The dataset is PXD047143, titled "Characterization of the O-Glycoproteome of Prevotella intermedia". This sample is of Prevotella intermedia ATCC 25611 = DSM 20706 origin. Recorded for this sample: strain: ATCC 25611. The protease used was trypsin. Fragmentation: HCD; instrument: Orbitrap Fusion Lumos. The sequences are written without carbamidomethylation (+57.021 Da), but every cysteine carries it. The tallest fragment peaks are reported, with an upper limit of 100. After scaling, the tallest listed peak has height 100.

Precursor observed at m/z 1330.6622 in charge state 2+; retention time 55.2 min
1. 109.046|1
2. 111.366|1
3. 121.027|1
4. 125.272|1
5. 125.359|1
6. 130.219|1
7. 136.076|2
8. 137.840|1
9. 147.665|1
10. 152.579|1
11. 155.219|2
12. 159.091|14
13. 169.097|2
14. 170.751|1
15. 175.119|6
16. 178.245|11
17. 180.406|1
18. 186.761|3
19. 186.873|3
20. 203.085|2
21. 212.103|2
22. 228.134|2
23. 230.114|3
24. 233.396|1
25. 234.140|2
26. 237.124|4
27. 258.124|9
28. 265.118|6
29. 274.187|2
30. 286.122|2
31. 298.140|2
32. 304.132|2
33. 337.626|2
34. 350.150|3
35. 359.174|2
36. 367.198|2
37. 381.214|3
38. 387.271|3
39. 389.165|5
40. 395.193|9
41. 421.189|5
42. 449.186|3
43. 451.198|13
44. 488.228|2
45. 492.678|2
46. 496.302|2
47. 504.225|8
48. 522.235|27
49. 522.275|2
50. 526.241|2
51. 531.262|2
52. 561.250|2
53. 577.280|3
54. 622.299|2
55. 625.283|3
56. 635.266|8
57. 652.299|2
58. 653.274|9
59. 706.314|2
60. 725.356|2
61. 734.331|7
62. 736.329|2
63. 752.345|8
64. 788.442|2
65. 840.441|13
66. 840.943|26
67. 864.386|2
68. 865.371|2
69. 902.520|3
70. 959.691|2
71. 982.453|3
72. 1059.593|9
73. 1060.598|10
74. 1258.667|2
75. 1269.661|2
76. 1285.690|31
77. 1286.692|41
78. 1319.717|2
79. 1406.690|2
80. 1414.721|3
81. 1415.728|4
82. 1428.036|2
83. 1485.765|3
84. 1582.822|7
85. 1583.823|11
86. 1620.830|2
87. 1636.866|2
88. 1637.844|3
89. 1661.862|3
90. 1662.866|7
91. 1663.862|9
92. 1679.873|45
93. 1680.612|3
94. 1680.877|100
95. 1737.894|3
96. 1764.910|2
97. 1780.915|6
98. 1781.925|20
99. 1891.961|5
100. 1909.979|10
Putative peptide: TYWAMVQTPPAEPEGTLTNWLVR - 99%
PTMs: none; Chemical formula: C122H182N30O35S; Monoisotopic mass: 2659.3105 Da; Error: -0.2 ppm; Cleavages seen: 16 of 22; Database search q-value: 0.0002; Measured neutral mass: 2659.310 Da; Residues whose order the peaks leave open: T1-Y2, P13-E14, G15-L17, T18-W20
Peaks accounted for:
Y immonium	136.076
W immonium	159.091
y1+	175.119
a2+	237.124
b2+	265.118
y2+	274.187
internal PAE	298.140
internal MVQ	359.174
internal TPPA	367.198
y3+	387.271
internal WAM	389.165
internal PPAE	395.193
internal YWA	421.189
b3+	451.198
b4-H2O+	504.225
b4+	522.235
a5+	625.283
b5-H2O+	635.266
b5+	653.274
b6-H2O+	734.331
b6+	752.345
y6+	788.442
y15++	840.441
y15++ 13C	840.943
y9+	1059.593
y9+ 13C	1060.598
y11+	1285.690
y11+ 13C	1286.692
y12+	1414.721
y12+ 13C	1415.728
y13+	1485.765
y14+	1582.822
y14+ 13C	1583.823
y15-H2O+	1661.862
y15+	1679.873
y16+	1780.915
y17-NH3+	1891.961